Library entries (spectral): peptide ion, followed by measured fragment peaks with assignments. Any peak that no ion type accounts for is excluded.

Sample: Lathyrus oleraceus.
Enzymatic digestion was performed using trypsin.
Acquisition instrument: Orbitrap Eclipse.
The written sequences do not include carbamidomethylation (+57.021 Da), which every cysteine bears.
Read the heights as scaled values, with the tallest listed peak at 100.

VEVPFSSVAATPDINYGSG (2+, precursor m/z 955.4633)
(1088.562, 18) = b11 | (1070.554, 12) = b11-H2O | (1065.481, 5) = y11 | (1047.470, 5) = y11-H2O | (994.450, 5) = y10 | (987.515, 18) = b10 | (969.508, 5) = b10-H2O | (923.413, 62) = y9 | (916.481, 15) = b9 | (906.390, 9) = y9-NH3
(905.403, 7) = y9-H2O | (898.470, 6) = b9-H2O | (845.445, 14) = b8 | (827.435, 11) = b8-H2O | (822.365, 100) = y8 | (805.336, 13) = y8-NH3 | (804.354, 14) = y8-H2O | (746.372, 15) = b7 | (728.363, 18) = b7-H2O | (659.332, 6) = b6
(610.283, 5) = y6 | (603.278, 29) = internal PDINY | (589.300, 25) = internal PFSSVA | (572.312, 5) = b5 | (518.262, 19) = internal PFSSV | (497.201, 14) = y5 | (479.193, 6) = y5-H2O | (440.215, 47) = internal PDIN | (427.218, 10) = internal TPDI | (419.194, 13) = internal PFSS
(365.146, 10) = y4-H2O | (335.136, 7) = internal NYG | (332.161, 28) = internal PFS | (328.188, 10) = b3 | (326.172, 20) = internal EVP | (308.124, 4) = internal YGS | (278.114, 20) = internal NY | (250.119, 16) = internal NY-CO | (245.129, 14) = internal PF | (229.118, 45) = b2
(228.135, 5) = internal IN | (221.092, 5) = internal YG | (217.134, 16) = internal PF-CO | (213.087, 19) = internal PD | (202.083, 5) = y3-H2O | (201.123, 13) = a2 | (163.071, 5) = y2 | (145.061, 5) = y2-H2O | (136.075, 23) = imm. Y
Confidence in the match: 99%

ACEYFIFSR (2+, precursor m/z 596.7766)
(961.477, 100) = y7 | (943.465, 11) = y7-H2O | (832.435, 81) = y6 | (669.372, 66) = y5 | (522.304, 31) = y4 | (453.143, 8) = internal CEY | (440.183, 5) = internal EYF | (409.219, 24) = y3 | (392.194, 7) = y3-NH3 | (361.117, 17) = b3
(262.151, 8) = y2 | (232.075, 30) = b2 | (204.079, 12) = a2 | (175.119, 9) = y1 | (136.075, 7) = imm. Y | (120.080, 23) = imm. F | (102.054, 11) = imm. E | (86.096, 43) = imm. L/I
Confidence in the match: 99%

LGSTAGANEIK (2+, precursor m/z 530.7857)
(947.483, 5) = y10 | (930.471, 6) = y10-NH3 | (890.442, 8) = y9 | (803.414, 18) = y8 | (702.378, 17) = y7 | (631.342, 27) = y6 | (465.734, 7) = y10-NH3 2+ | (393.706, 6) = y8-NH3 2+ | (389.238, 11) = y3 | (372.152, 6) = internal GANE
(260.197, 12) = y2 | (258.146, 12) = b3 | (242.186, 7) = y2-H2O | (240.134, 8) = b3-H2O | (171.113, 37) = b2 | (147.113, 22) = y1 | (143.118, 26) = a2 | (130.086, 18) = y1-NH3 | (129.102, 80) = y1-H2O | (102.055, 7) = imm. E
(86.096, 100) = imm. L/I | (84.080, 36) = imm. K-NH3 | (84.044, 21) = imm. E-H2O
Confidence in the match: 99%

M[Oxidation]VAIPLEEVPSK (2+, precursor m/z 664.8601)
(1082.610, 6) = y10 | (1011.569, 6) = y9 | (898.489, 46) = y8 | (880.481, 1) = y8-H2O | (801.434, 2) = y7 | (688.353, 3) = y6 | (656.348, 2) = precursor-NH3 2+ | (559.311, 3) = y5 | (542.281, 1) = y5-NH3 | (533.294, 2) = y10-NH3 2+
(469.231, 22) = internal PLEE | (449.749, 3) = y8 2+ | (441.235, 1) = y8-NH3 2+ | (431.234, 8) = b4 | (430.267, 7) = y4 | (403.238, 10) = a4 | (367.234, 5) = b4-CH4SO | (358.161, 3) = internal EEV | (340.188, 7) = internal PLE | (331.198, 34) = y3
(318.149, 100) = b3 | (313.189, 3) = y3-H2O | (300.138, 3) = b3-H2O | (290.154, 3) = a3 | (259.093, 1) = internal EE | (254.150, 8) = b3-CH4SO | (247.111, 47) = b2 | (234.145, 4) = y2 | (219.116, 49) = a2 | (216.134, 1) = y2-H2O
(211.144, 3) = internal IP | (185.092, 1) = internal PS | (183.149, 3) = internal IP-CO | (183.113, 3) = b2-CH4SO | (147.113, 4) = y1 | (130.086, 2) = y1-NH3 | (129.102, 4) = y1-H2O
Confidence in the match: 99%